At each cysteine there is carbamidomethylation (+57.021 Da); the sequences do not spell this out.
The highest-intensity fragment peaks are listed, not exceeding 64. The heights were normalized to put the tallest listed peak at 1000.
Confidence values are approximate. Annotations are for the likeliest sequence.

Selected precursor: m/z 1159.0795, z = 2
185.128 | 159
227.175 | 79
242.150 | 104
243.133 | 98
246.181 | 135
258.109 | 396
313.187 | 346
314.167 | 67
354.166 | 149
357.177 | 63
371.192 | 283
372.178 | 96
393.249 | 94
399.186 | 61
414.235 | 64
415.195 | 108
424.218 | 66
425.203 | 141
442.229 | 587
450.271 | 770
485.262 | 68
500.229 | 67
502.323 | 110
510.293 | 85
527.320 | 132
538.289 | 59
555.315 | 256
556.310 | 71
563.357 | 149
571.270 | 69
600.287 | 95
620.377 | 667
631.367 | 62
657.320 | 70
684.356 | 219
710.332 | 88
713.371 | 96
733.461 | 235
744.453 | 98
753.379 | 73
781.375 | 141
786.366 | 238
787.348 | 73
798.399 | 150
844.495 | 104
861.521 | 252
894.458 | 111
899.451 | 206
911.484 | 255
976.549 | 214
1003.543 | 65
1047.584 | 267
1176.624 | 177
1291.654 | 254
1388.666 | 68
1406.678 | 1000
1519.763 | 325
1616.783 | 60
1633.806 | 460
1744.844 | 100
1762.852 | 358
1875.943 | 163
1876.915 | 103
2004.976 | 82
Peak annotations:
m/z 246.181: y2 +VK
m/z 393.249: y3 +F
m/z 450.271: y4 +G
m/z 563.357: y5 +I
m/z 620.377: y6 +G
m/z 733.461: y7 +L
m/z 861.521: y8 +Q
m/z 976.549: y9 +D
m/z 1047.584: y10 +A
m/z 1176.624: y11 +E
m/z 1291.654: y12 +D
m/z 1406.678: y13 +D
m/z 1519.763: y14 +I
m/z 1633.806: y15 +N
m/z 1762.852: y16 +E
m/z 1875.943: y17 +L
m/z 2004.976: y18 +E
m/z 185.128: b2 +AL
m/z 313.187: b3 +Q
m/z 442.229: b4 +E
m/z 555.315: b5 +L
m/z 684.356: b6 +E
m/z 798.399: b7 +N
m/z 911.484: b8 +I
m/z 844.495: y8-NH3
m/z 1388.666: y13-H2O
m/z 1616.783: y15-NH3
m/z 1744.844: y16-H2O
m/z 424.218: b4-H2O
m/z 425.203: b4-NH3
m/z 538.289: b5-NH3
m/z 781.375: b7-NH3
m/z 894.458: b8-NH3
m/z 414.235: a4
m/z 527.320: a5
m/z 242.150: internal LQ
m/z 243.133: internal EL
m/z 258.109: internal QE
m/z 354.166: internal ELE-H2O
m/z 357.177: internal LEN
m/z 371.192: internal LQE
m/z 372.178: internal ELE
Match: ALQELENIDDEADQLGIGFVK [firm, 99%]
Modifications: none | Theoretical neutral mass: 2316.1485 Da | Bond coverage: 18 of 20 | Organism: Psylliodes chrysocephalus | Observed mass: 2316.144 Da

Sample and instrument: The sample under study is from Psylliodes chrysocephalus. Sample conditions: material: whole body, adult females (pool of 4). Digested with trypsin. Run on Q Exactive, fragmented with HCD.